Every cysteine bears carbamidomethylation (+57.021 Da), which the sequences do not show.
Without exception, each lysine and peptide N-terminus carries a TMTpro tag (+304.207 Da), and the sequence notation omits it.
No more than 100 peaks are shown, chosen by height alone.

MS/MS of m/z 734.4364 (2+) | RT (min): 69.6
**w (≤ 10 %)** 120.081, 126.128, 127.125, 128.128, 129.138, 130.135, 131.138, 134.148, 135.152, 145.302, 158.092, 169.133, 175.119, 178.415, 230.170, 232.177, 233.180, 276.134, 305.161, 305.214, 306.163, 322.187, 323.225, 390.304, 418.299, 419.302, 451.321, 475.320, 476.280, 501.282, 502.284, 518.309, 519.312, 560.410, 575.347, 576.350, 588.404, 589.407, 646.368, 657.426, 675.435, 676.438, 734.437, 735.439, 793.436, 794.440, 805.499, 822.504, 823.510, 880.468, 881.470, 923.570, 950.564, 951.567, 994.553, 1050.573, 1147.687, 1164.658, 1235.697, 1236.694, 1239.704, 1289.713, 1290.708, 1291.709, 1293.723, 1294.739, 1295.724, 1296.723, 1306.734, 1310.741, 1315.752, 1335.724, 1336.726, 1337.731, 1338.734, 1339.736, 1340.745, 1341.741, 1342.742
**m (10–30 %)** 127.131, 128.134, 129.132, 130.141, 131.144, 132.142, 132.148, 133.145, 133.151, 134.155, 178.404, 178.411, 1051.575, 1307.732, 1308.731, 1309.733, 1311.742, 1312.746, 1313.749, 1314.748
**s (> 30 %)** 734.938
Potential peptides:
1) LGISFQPVFR | confident
PTMs: only the fixed ones
Calculated monoisotopic mass: 1466.8570 Da
Intensity explained: 38%
Bond coverage: 8 of 9
Organism: Homo sapiens
Neutral mass: 1466.858 Da
Order not fixed by the main ion series: P7-V8
Peak identities:
- 132.148: tag reporter
- 132.142: tag reporter
- 128.134: tag reporter
- 133.151: tag reporter
- 134.155: tag reporter
- 133.145: tag reporter
- 131.144: tag reporter
- 127.131: tag reporter
- 129.132: tag reporter
- 130.141: tag reporter
- 129.138: tag reporter
- 126.128: tag reporter
- 134.148: tag reporter
- 128.128: tag reporter
- 135.152: tag reporter
- 130.135: tag reporter
- 131.138: tag reporter
- 127.125: tag reporter
- 175.119: y1
- 418.299: b1
- 120.081: imm F
- 518.309: y4
- 950.564: b6
- 1050.573: y9
- 501.282: y4-17
- 588.404: b3
- 305.161: y2-17
- 475.320: b2
- 390.304: a1
- 675.435: b4
- 305.214: cleaved tag
- 676.438: b4 isotope
- 419.302: b1 isotope
- 880.468: y7
- 502.284: y4-17 isotope
- 657.426: b4-18
- 822.504: b5
- 589.407: b3 isotope
- 646.368: y5
- 734.437: prec^2+
- 794.440: y6 isotope
- 793.436: y6
- 560.410: a3
- 322.187: y2
- 306.163: y2-17 isotope
- 158.092: y1-17

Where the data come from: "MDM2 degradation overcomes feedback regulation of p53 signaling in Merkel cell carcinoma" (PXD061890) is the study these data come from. Species: Homo sapiens. Protease: trypsin. Acquisition: HCD on Orbitrap Fusion Lumos.